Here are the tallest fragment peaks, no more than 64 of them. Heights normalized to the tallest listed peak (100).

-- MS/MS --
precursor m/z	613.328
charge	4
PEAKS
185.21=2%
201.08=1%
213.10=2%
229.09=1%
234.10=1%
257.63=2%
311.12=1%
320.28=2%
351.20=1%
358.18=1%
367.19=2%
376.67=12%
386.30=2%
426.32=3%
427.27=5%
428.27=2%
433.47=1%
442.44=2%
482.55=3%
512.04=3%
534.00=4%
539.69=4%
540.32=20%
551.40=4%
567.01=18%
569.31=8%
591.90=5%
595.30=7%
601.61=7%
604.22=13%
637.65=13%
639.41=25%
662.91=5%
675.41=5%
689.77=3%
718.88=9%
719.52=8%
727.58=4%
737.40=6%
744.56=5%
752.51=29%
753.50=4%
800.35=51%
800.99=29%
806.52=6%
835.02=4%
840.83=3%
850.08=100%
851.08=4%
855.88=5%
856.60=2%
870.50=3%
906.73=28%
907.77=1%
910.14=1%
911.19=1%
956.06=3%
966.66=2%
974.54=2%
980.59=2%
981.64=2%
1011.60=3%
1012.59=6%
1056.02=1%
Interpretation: NK(+8)VTYTPHVDTGDYVIVINASK(+8)
Posterior probability: 90%
Other contenders: nothing close
Mods: a heavy SILAC label on K2 and a heavy SILAC label on K22
Chemical formula: C97[13C]12H172N24[15N]4O35
Calculated monoisotopic mass: 2449.2824 Da
Intensity explained: 64%
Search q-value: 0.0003
Protein match: Large ribosomal subunit protein uL13 (rplM, A6QJ60)
Residues: 41-62
Organism: Staphylococcus aureus
Measured neutral mass: 2449.283 Da
Stretches of unproven order: N1-D13, N19-K22
Interpreted peaks: 320.28 is y6++, 376.67 is y7++, 426.32 is y8++, 427.27 is y4, 428.27 is y4 isotope, 540.32 is y5, 567.01 is b15+++, 637.65 is b17+++, 639.41 is y6, 718.88 is b13++, 752.51 is y7, 753.50 is y7 isotope, 800.35 is b14++, 850.08 is b15++, 906.73 is b16++, 956.06 is b17++, 1012.59 is b18++

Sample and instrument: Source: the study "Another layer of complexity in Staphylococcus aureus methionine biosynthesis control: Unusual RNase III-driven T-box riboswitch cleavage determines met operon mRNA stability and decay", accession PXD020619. The sample comes from Staphylococcus aureus subsp. aureus str. Newman. Conditions of this sample: strain: Newman; material: cells; medium: chemically defined medium without methionine; treatment: methionine addition after methionine deprivation; dose: 10 mM methionine. Peptides were generated by digestion with trypsin. The fragment scans are low resolution (about ±0.5 m/z).